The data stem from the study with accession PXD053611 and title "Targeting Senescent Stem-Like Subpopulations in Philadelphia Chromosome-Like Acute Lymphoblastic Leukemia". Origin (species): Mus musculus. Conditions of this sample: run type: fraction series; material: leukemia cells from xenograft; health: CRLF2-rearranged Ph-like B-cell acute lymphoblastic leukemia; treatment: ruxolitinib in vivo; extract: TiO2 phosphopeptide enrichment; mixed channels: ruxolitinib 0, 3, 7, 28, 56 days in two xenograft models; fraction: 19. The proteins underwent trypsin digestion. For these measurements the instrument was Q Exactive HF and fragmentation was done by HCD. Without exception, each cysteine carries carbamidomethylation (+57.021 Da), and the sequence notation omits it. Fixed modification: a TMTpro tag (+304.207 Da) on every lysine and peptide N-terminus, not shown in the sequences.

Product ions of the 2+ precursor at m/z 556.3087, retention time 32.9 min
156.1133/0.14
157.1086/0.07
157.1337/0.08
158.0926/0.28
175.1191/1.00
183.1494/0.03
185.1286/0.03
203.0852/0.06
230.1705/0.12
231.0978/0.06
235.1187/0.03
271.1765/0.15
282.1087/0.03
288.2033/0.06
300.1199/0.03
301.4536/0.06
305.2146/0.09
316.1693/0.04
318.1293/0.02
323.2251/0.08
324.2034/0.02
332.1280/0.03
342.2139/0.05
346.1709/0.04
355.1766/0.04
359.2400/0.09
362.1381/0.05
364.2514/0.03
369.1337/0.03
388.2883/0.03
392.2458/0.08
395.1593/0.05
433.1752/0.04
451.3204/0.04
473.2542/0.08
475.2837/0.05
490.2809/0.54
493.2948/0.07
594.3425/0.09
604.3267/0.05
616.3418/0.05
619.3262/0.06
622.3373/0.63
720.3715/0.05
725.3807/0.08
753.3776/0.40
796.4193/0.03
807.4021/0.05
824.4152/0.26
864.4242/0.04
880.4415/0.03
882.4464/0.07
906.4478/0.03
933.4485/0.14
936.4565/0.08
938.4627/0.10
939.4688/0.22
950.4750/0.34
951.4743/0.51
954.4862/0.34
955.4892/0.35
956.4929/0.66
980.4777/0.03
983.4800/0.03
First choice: STEMALR
Confidence: almost certain
Not ruled out: n/a
Molecular formula: C40[13C]7H83N11[15N]2O15S
Calculated monoisotopic mass: 1110.6028 Da
Matched intensity: 55%
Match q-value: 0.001
Source protein: Nipped-B-like protein (Nipbl, Q6KCD5)
Location: 1594-1600
Neutral mass: 1110.603 Da
Assignments:
175.1191 y1
622.3373 b3
490.2809 y4
753.3776 b4
158.0926 y1-NH3
824.4152 b5
271.1765 y2-NH3
594.3425 a3
359.2400 y3
305.2146 intact tag
157.1337 internal AL-CO
725.3807 a4
473.2542 y4-NH3
392.2458 b1
157.1086 y1-H2O
493.2948 b2
619.3262 y5
203.0852 internal MA
288.2033 y2
231.0978 internal TE
720.3715 y6
475.2837 b2-H2O
362.1381 internal TEM
604.3267 b3-H2O
342.2139 y3-NH3
433.1752 internal TEMA
316.1693 internal MAL
796.4193 a5
185.1286 internal AL
332.1280 internal EMA
364.2514 a1